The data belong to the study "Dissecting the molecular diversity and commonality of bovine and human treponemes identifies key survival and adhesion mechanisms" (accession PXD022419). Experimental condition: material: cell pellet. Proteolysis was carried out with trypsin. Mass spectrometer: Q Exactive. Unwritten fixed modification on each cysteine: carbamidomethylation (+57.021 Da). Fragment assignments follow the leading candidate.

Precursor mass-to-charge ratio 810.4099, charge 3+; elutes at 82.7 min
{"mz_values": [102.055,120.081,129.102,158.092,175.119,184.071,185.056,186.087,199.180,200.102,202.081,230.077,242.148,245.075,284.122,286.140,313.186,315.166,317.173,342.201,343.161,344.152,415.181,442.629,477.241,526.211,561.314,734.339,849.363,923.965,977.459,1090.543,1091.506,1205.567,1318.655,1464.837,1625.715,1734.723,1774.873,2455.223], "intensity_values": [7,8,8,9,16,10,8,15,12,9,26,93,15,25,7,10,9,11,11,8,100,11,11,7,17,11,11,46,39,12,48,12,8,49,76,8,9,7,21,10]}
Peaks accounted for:
| m/z | ion |
|---|---|
| 175.119 | y1 +R |
| 477.241 | y4 +SNT |
| 734.339 | y6 +QE |
| 849.363 | y7 +D |
| 977.459 | y8 +K |
| 1090.543 | y9 +L |
| 1205.567 | y10 +D |
| 1318.655 | y11 +L |
| 1774.873 | y15 |
| 230.077 | b2 +ND |
| 343.161 | b3 +L |
| 158.092 | y1-NH3 |
| 202.081 | a2 |
| 315.166 | a3 |
| 200.102 | int(QA) |
| 242.148 | int(LQ) |
| 245.075 | int(DE) |
| 286.140 | int(AVD) |
| 313.186 | int(LQA) |
| 342.201 | int(DLL) |
| 415.181 | int(AVDE) |
| 102.055 | imm E |
Likeliest peptide: NDLLQAVDEILDLKDQESNTR
Probability correct: 0.99
Modifications: none
Elemental formula: C101H169N29O40
Precursor error: -0.1 ppm
Cleavages seen: 11 of 20
Protein: V-type ATP synthase subunit I (HMPREF9195_00226, A0AA87TFG3)
Observed mass: 2428.208 Da
Order taken from the database: N1-D2, L4-A6, V7-I10, Q16-E17, S18-T20